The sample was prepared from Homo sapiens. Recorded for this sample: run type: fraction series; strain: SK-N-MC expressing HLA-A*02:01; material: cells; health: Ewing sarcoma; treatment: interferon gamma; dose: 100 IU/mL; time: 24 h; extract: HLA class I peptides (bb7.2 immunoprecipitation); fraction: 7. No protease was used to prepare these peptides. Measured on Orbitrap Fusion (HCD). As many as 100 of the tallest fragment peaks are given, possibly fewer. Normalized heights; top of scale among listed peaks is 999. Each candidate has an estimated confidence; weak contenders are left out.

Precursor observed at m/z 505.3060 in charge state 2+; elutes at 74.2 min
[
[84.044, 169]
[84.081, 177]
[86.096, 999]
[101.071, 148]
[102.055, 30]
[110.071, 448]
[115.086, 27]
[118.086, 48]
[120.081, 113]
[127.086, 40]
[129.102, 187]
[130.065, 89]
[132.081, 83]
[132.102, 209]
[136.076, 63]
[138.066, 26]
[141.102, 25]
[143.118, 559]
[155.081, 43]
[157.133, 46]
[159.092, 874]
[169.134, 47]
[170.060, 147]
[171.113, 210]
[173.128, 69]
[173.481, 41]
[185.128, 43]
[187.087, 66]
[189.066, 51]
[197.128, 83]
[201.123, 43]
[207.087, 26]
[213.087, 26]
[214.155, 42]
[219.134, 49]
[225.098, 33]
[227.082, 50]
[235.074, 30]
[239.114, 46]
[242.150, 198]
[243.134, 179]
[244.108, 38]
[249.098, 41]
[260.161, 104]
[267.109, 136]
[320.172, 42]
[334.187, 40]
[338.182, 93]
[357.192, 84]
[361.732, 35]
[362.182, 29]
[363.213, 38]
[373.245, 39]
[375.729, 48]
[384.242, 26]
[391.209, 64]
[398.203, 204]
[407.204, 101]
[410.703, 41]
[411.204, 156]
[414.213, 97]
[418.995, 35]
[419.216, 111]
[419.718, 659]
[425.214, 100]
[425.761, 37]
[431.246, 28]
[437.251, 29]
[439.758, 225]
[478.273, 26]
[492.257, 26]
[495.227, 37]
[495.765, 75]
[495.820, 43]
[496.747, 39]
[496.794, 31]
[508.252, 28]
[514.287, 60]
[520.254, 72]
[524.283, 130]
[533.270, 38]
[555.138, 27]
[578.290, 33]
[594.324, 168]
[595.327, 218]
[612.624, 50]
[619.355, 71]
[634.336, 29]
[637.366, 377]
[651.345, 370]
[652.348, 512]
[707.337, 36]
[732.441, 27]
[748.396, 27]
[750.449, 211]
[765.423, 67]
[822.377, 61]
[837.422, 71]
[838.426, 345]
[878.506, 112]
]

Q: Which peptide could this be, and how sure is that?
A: SLHSVIIQL
Estimated probability: 0.99

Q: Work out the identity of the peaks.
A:
imm L/I	86.10
imm H	110.07
b6	637.37
b8++	439.76
b7	750.45
y1	132.10
y2-H2O	242.15
y2-NH3	243.13
imm Q-NH3	84.04
imm Q	101.07
b5	524.28
b8	878.51
y2	260.16
b4-H2O	407.20
b4	425.21
b3	338.18
b6-H2O	619.36
a2	173.13
b7++	375.73
b2	201.12
b3-H2O	320.17
y3	373.25
precursor-NH3++	496.79
internal-LHSV	437.25
b8-NH3++	431.25
b7-H2O	732.44
Probable second peptide in the scan: GLWGPVHEL/2 at m/z 504.27, with b2 171.11, b3 357.19, y3 398.20, b4 414.21, y5 594.32, y6 651.35, y7 837.42